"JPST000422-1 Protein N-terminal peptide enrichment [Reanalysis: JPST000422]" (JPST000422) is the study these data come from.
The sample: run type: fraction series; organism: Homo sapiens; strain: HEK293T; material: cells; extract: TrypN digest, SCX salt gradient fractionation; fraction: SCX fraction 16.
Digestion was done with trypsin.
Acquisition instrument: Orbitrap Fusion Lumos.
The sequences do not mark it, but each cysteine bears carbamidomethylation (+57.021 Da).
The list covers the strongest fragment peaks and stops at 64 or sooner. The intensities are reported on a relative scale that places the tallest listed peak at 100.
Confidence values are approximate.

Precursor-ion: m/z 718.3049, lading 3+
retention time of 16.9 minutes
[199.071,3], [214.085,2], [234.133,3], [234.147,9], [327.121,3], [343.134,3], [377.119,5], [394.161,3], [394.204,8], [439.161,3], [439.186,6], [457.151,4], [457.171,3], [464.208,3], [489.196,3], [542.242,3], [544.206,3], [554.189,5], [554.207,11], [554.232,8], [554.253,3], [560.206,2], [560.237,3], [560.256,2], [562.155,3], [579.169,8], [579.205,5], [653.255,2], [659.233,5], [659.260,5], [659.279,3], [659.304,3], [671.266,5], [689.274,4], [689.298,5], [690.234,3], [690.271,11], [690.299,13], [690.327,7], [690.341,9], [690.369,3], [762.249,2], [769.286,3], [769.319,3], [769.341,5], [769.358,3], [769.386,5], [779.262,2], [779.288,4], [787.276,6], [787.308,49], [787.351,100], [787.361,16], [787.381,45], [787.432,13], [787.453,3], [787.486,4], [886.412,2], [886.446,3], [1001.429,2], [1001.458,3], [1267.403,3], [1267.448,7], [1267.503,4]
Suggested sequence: GSSEQAESDNM[Oxidation]DVPPEDDSK
Match confidence: high
Chemical formula: C83H129N23O42S
Matched intensity: 38%
Cleavages seen: 9 of 19
Precursor neutral mass: 2151.893 Da
Assigned peaks: b3-H2O = 214.085, y2 = 234.147, b4-H2O = 343.134, DNM[Oxidation] internal = 377.119, PPED internal = 439.186, y4 = 464.208, b5 = 489.196, PPEDD internal = 554.207, b6 = 560.237, b7-H2O = 671.266, b7 = 689.274, y6 = 690.299, y7-H2O = 769.341, y7 = 787.351, y8 = 886.412, y9 = 1001.429, b12 = 1267.448